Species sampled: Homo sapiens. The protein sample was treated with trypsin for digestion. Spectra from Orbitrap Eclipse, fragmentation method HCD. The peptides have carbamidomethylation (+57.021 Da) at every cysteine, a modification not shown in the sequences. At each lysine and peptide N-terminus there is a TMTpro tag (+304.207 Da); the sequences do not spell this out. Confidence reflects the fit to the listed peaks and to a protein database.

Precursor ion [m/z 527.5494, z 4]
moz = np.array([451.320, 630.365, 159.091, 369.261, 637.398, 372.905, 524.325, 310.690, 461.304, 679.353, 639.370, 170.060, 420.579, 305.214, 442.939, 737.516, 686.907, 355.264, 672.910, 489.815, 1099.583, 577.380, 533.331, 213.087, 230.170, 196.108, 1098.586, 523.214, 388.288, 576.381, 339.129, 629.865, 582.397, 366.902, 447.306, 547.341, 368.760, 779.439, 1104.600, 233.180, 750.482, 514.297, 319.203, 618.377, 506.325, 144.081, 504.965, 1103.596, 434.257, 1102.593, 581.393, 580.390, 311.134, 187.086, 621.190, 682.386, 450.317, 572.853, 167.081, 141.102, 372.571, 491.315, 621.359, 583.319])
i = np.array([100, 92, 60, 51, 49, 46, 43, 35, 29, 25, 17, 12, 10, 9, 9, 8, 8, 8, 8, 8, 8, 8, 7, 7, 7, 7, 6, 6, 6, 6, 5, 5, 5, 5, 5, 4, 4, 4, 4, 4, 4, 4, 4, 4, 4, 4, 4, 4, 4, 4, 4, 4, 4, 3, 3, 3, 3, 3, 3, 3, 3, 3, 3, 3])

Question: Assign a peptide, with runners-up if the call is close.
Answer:
* KPSGS(+79.97)PDLWK 0.99

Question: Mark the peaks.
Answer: 159.091 (immonium W); 213.087 (internal-PD); 305.214 (whole tag); 310.690 (y2-NH3++); 319.203 (y2++); 369.261 (b1++); 451.320 (y1); 461.304 (b3++); 489.815 (b4++); 524.325 (b5-H3PO4++); 572.853 (b6-H3PO4++); 621.190 (internal-PSGS(+79.97)PD); 630.365 (b7-H3PO4++); 637.398 (y2); 679.353 (b7++); 686.907 (b8-H3PO4++); 737.516 (b1); 750.482 (y3)

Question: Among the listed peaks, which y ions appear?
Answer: y1, y2 and y3.

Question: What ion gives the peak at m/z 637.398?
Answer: The ion observed at m/z 637.398 is y2. It represents the last 2 residues (WK), charge 1+.

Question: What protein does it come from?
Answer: Chromosome alignment-maintaining phosphoprotein 1 (CHAMP1, Q96JM3), residues 441 to 450.